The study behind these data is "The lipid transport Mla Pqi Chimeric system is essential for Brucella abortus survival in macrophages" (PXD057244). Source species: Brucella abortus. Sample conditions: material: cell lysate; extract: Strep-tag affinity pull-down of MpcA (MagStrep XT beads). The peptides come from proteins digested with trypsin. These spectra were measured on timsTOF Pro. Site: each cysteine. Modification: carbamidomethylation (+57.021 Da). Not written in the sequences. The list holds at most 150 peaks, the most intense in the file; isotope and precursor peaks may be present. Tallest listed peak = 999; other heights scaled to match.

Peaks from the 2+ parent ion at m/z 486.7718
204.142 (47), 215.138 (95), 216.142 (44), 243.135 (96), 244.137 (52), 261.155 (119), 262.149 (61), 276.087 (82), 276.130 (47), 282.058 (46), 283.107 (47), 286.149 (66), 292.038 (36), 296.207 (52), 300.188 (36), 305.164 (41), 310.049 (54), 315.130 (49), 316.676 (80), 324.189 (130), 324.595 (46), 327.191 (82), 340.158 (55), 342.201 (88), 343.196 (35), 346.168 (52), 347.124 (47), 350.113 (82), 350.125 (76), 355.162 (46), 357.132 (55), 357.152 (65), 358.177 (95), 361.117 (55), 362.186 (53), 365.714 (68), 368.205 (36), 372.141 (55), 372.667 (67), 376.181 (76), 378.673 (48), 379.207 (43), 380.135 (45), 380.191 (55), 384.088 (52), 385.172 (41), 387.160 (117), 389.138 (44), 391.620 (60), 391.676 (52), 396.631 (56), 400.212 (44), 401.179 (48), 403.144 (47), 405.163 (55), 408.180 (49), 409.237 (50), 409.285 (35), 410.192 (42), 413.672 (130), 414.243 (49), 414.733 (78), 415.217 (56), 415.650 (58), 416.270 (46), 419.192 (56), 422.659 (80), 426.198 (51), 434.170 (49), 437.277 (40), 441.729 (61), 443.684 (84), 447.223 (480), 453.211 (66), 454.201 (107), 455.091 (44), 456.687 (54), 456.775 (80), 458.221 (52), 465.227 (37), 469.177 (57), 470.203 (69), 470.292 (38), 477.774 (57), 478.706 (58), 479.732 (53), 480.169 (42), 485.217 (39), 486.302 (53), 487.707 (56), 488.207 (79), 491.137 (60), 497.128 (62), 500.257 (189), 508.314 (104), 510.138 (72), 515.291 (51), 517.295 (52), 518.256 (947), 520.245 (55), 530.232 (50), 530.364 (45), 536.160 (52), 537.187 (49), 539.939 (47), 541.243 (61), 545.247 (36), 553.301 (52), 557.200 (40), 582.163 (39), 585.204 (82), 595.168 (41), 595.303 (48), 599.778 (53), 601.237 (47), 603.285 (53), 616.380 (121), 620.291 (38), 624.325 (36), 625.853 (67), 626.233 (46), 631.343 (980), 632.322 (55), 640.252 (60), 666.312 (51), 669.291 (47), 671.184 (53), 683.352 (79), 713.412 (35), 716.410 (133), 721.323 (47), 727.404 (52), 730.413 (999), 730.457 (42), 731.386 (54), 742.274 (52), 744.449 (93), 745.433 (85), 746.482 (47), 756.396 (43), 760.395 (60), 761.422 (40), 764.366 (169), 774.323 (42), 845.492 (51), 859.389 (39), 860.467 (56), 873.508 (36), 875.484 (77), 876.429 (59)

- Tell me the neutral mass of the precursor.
  The neutral mass is 971.529 Da, from (m/z − 1.00728) × 2.

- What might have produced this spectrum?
  ELVLAAN[Deamidated]GGK
Match probability: 0.98

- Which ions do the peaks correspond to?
  215.138 a2, 243.135 b2, 261.155 y3, 315.130 AAN[Deamidated]G internal, 324.189 b3-H2O, 342.201 b3, 365.714 y8++, 376.181 y4, 437.277 b4-H2O, 447.223 y5, 477.774 prec-H2O++, 508.314 b5-H2O, 518.256 y6, 631.343 y7, 730.413 y8

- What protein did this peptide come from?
  3-oxoacyl-[acyl-carrier-protein] synthase 1 (BruAb1_0866, Q57DQ2), residues 286 to 295.

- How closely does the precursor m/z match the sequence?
  Using the theoretical m/z of 486.7717, one obtains an error of +0.3 ppm.

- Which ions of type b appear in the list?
  b2 and b3.

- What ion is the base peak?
  m/z 730.413 corresponds to y8, i.e. the last 8 residues (VLAANGGK), charge 1+.